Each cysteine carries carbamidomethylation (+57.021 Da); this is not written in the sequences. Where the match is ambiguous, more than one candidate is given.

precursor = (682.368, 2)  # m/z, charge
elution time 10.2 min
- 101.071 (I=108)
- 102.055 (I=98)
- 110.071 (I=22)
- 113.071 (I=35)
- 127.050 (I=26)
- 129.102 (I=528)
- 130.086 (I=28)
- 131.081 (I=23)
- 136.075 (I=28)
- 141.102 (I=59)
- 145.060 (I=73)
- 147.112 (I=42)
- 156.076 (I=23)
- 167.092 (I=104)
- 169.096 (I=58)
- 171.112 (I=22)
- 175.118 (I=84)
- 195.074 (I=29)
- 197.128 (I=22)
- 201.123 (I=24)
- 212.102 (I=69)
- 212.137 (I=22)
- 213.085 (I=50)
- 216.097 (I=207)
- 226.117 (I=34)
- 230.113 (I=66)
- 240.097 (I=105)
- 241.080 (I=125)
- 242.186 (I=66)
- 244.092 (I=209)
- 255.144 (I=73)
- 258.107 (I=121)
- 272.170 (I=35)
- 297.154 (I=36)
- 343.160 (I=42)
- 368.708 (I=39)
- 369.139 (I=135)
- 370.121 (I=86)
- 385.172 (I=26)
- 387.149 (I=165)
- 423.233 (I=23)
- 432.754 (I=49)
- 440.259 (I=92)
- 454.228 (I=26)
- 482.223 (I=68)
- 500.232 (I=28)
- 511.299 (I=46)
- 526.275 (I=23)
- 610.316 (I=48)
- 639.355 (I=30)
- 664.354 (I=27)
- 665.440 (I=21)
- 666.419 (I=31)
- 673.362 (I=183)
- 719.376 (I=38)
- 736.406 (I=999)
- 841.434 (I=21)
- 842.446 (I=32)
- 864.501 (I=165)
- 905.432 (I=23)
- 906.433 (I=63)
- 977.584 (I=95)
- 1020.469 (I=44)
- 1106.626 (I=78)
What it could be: {"QEELKPQAPAPR": "confident, 99%"}
Mods: none
Molecular formula: C59H98N18O19
Monoisotopic mass: 1362.7256 Da
Cleavages seen: 9 of 11
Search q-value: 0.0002
Measured neutral mass: 1362.721 Da
Order not shown by the fragments: Q1-E2, P9-A10
Ion assignments: 101.071 a1; 102.055 imm E; 141.102 internal AP-28; 169.096 internal AP; 175.118 y1; 226.117 internal PQ; 230.113 a2; 240.097 b2-18; 241.080 b2-17; 242.186 internal LK; 255.144 y2-17; 258.107 b2; 272.170 y2; 297.154 internal PQA; 368.708 y7^2; 369.139 b3-18; 370.121 b3-17; 387.149 b3; 423.233 y4-17; 432.754 y8^2; 440.259 y4; 454.228 b8-17^2; 482.223 b4-18; 500.232 b4; 511.299 y5; 610.316 b5-18; 639.355 y6; 673.362 p-18^2; 719.376 y7-17; 736.406 y7; 864.501 y8; 977.584 y9; 1106.626 y10

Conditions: The digest was prepared with trypsin. Acquired on Q Exactive HF with HCD.